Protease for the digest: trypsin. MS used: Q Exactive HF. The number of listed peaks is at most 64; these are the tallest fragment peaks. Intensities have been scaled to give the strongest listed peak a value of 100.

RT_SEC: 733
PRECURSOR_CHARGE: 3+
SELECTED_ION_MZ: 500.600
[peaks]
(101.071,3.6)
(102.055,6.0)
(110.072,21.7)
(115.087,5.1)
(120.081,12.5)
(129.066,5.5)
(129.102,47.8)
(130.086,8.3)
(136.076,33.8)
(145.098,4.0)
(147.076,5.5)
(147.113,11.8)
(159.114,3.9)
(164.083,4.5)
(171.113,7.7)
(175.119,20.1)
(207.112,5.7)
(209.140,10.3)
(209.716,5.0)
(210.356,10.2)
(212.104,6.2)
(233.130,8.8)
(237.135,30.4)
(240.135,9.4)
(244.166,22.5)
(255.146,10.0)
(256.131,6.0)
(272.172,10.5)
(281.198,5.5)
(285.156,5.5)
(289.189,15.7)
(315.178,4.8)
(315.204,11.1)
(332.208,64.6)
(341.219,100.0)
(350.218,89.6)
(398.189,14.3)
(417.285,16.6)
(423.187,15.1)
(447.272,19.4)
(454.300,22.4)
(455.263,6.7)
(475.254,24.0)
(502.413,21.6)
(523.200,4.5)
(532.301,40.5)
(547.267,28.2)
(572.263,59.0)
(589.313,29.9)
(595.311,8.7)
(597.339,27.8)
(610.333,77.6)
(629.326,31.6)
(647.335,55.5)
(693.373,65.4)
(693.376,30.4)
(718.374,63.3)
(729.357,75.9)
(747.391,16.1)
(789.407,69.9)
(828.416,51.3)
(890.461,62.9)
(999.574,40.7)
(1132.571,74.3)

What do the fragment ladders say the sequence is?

The 3+ precursor at m/z 500.600 corresponds to a neutral mass of 1498.778 Da.

From the C-terminus, the y series, with water plus one proton (19.018) as its origin:
y1 147.113: +128.095 = K
y3 289.189: +142.076 = maybe A + A
y4 417.285: +128.096 = K
y5 532.301: +115.016 = D
y6 647.335: +115.034 = D
y7 718.374: +71.039 = A
y8 789.407: +71.033 = A
y9 890.461: +101.054 = T
Subtracting the last y ion from MH+: 609.32 = a gap (residues unknown)

Here is the b series, read from the N-terminus and starting from a proton (1.007):
b2 237.135: +236.128 = a gap that fits H + V (order open)
b3 350.218: +113.083 = L/I
b4 447.272: +97.054 = P
b5 610.333: +163.061 = Y

Putting the steps together: [gap 236.128]LPYTAADDK[gap 142.076]K. This is not a full sequence. Leu and Ile weigh the same, so both are written L.

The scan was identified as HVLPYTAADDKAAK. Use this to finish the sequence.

- HV: calculated 236.127, observed 236.128
- AA: calculated 142.074, observed 142.076
Whole peptide: calculated 1498.778 Da, measured 1498.778.

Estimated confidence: 99%
Interpreted peaks:
immonium H	110.072
y1-H2O	129.102
y1-NH3	130.086
immonium Y	136.076
y3^2+	145.098
y1	147.113
a2	209.140
b2	237.135
y3	289.189
b3-H2O	332.208
b3	350.218
y4	417.285
b4	447.272
LPYT internal	475.254
y5	532.301
b5	610.333
y6-H2O	629.326
y6	647.335
b6-H2O	693.373
y7	718.374
y8	789.407
y9	890.461
y11-H2O	1132.571